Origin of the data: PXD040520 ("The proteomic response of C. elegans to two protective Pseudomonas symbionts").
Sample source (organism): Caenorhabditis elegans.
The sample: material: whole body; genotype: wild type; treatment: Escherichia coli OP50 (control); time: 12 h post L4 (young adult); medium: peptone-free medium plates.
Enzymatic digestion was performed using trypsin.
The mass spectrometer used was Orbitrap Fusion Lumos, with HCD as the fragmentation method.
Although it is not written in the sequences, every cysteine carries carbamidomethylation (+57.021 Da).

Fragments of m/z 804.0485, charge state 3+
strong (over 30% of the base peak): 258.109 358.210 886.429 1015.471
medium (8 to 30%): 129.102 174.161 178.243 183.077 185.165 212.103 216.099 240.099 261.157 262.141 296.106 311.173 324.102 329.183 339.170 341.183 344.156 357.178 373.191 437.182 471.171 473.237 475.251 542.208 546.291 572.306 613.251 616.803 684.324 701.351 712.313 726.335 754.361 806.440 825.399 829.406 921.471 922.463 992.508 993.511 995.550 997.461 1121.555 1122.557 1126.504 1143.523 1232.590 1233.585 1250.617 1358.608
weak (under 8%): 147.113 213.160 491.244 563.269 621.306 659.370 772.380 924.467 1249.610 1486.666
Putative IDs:
1. VICYFAAVGASQQEGGAEVDPNK 0.99
Mods: only the fixed ones
Formula: C104H160N28O36S
Bonds covered: 16 of 22
From protein: Myosin-4 (unc-54, P02566)
Protein positions: 187-209
Organism: Caenorhabditis elegans
Precursor neutral mass: 2409.124 Da
Stretches of unproven order: V1-I2, Y4-A6, G9-Q12
Fragment assignments: y3 = 358.210 | y9 = 886.429 | y10 = 1015.471 | internal-QE = 258.109 | b7 = 825.399 | y4 = 473.237 | internal-PN = 212.103 | y11-NH3 = 1126.504 | y1-H2O = 129.102 | a2 = 185.165 | b3 = 373.191 | y8 = 829.406 | internal-CYF = 471.171 | y6 = 701.351 | y5 = 572.306 | b11-H2O = 1121.555 | y2 = 261.157 | y11 = 1143.523 | internal-CY = 324.102 | internal-SQ = 216.099 | internal-CYFA = 542.208 | y3-NH3 = 341.183 | internal-QE-H2O = 240.099 | internal-SQQ = 344.156 | b6 = 754.361 | y10-H2O = 997.461 | y6-NH3 = 684.324 | internal-GAEV = 357.178 | internal-CY-CO = 296.106 | b12-H2O = 1249.610 | b8 = 924.467 | y7 = 772.380 | b2 = 213.160 | y1 = 147.113 | y11-H2O(2+) = 563.269